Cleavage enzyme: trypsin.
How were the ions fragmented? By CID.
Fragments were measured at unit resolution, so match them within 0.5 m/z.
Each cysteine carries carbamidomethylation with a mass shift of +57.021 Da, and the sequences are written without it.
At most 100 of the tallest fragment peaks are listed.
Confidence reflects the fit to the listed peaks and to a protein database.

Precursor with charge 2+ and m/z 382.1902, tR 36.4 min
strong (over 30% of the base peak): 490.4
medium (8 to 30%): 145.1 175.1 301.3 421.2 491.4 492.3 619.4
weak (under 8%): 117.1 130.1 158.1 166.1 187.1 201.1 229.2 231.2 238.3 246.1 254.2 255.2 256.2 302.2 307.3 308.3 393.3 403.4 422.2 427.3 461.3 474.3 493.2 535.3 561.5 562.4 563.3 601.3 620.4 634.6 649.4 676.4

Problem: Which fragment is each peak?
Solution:
  175.1 y1 +R
  490.4 y4 +FAP
  619.4 y5 +E
  676.4 y6 +G
  145.1 b2 +SG
  421.2 b4 +EF
  492.3 b5 +A
  254.2 y2-H2O
  255.2 y2-NH3
  601.3 y5-H2O
  301.3 y5-H2O^2
  256.2 b3-H2O
  474.3 b5-H2O
  117.1 a2
  246.1 a3
  393.3 a4
  422.2 b4 13C
  491.4 y4 13C
  493.2 b5 13C
  620.4 y5 13C

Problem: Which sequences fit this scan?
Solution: SGEFAPR
Probability: 99%

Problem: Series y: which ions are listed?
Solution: y1, y4, y5 and y6.